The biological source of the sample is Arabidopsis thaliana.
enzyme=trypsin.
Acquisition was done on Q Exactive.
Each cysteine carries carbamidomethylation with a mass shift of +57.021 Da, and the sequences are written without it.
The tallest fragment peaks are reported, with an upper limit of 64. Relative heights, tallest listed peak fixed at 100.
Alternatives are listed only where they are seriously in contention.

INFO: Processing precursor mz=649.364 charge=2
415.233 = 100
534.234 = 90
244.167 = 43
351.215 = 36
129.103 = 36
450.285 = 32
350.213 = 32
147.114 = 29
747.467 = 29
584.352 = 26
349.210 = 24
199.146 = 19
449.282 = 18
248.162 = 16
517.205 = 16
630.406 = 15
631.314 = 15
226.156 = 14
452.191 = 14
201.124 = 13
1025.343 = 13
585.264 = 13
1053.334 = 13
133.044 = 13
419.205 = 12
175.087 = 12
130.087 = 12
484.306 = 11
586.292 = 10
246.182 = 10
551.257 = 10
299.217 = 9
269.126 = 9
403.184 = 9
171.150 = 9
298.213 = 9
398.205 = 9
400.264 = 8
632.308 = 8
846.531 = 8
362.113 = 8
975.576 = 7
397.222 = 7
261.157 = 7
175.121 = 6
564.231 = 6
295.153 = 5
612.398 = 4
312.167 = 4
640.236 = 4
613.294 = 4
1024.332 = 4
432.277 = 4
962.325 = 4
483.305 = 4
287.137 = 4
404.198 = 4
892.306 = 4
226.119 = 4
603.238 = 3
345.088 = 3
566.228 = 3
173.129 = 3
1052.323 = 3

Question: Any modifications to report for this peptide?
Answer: No reportable modification.

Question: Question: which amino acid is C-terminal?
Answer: Residue: lysine (K).

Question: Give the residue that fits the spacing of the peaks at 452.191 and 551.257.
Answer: Taking the difference yields 99.066, in agreement with valine (V), residue mass 99.068.

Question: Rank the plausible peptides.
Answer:
- GAGHEVPLHRPK (0.99)

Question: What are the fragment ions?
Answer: 129.103 y1-18, 130.087 y1-17, 147.114 y1, 226.156 y2-18, 244.167 y2, 400.264 y3, 452.191 b5, 551.257 b6, 747.467 y6, 846.531 y7, 975.576 y8